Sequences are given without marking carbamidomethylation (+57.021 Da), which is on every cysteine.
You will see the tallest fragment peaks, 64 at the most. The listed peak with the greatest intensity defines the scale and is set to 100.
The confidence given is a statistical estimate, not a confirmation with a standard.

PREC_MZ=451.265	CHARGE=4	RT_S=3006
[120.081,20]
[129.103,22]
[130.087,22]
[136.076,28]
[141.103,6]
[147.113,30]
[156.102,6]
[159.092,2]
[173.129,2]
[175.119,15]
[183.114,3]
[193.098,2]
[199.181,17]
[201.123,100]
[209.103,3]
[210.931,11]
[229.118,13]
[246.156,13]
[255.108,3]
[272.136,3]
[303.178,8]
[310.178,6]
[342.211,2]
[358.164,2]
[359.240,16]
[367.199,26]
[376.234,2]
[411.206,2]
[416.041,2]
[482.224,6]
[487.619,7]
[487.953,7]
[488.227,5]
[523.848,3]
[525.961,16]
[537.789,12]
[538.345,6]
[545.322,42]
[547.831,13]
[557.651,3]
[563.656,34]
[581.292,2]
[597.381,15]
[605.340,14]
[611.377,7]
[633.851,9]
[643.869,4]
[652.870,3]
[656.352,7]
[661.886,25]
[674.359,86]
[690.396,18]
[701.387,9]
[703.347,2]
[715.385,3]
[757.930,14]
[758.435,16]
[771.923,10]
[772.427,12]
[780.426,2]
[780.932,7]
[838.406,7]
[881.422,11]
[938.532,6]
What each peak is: y(1) +K (147.113) | y(2) +Y (310.178) | y(3) +G (367.199) | y(4) +D (482.224) | y(5) +V (581.292) | y(11)++ (652.870) | y(12)+++ +R (487.619) | y(13)+++ +D (525.961) | y(14)+++ +I (563.656) | b(10)++ (611.377) | y(1)-H2O (129.103) | y(1)-NH3 (130.087) | y(11)-H2O++ (643.869) | a(2) (199.181) | immonium F (120.081) | immonium Y (136.076) | y(12)+++ isotope (487.953)
Candidates, best first:
#1 LIDRPIRPLFVDGYK (confidence 99%)
PTMs: none | Matched intensity: 31% | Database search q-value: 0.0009 | Residues the ladder does not order: P5-F10

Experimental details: The sample is from Brucella abortus. The sample: strain: 104-M; material: cells. Protein cleavage by trypsin. Instrument of acquisition: Q Exactive.